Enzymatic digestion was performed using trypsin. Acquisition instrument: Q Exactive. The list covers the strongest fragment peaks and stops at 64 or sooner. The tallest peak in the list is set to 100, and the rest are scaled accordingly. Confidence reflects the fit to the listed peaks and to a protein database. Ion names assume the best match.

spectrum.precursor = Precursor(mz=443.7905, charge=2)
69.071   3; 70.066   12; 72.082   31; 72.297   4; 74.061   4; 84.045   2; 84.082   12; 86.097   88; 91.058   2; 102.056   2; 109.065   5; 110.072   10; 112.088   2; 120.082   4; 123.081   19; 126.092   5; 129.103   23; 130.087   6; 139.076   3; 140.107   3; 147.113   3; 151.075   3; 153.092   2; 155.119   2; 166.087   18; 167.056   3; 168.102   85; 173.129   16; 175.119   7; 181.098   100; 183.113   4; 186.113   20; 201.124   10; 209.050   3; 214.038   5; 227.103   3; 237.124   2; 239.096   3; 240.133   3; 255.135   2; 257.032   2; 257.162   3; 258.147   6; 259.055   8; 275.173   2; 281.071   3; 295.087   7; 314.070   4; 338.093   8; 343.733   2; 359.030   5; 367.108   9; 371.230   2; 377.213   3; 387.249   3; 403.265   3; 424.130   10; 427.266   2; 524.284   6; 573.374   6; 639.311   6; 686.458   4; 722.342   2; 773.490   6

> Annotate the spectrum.
84.045  immonium Q-17
84.082  immonium K-17
86.097  immonium L/I
129.103  y1-18
130.087  y1-17
147.113  y1
173.129  a2
183.113  b2-18
201.124  b2
257.162  y2-18
258.147  y2-17
275.173  y2
343.733  y6^2
371.230  b4
387.249  y7^2
403.265  y3
427.266  int(GLKQ)
573.374  y5
686.458  y6
773.490  y7

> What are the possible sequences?
ISLGLKQK [high]